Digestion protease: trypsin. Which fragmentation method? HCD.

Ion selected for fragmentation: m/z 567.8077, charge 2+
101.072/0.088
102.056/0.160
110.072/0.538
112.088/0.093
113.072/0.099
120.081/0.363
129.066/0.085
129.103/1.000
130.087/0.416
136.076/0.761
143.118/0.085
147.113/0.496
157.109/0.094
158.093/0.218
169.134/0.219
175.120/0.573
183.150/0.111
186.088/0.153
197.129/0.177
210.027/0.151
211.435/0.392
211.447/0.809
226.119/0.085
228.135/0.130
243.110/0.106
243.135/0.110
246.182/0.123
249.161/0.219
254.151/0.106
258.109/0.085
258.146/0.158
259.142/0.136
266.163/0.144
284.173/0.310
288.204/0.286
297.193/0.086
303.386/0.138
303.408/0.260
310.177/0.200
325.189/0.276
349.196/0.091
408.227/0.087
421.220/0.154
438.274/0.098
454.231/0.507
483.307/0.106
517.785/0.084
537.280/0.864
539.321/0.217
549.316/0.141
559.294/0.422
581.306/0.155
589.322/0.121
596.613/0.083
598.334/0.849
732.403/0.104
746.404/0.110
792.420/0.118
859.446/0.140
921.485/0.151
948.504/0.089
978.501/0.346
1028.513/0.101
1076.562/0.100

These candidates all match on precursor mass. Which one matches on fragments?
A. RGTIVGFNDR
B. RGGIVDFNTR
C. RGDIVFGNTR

Answer B: RGGIVDFNTR.

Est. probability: 99%
Assigned peaks: 112.088 [immonium R-NH3]; 120.081 [immonium F]; 157.109 [y1-H2O]; 158.093 [y1-NH3]; 175.120 [y1]; 228.135 [GGI internal]; 259.142 [y2-NH3]; 421.220 [b8-H2O^2+]; 483.307 [b5]; 537.280 [y4]; 559.294 [precursor-NH3^2+]; 581.306 [b6-NH3]; 598.334 [b6]; 859.446 [b8]; 921.485 [y8]; 978.501 [y9]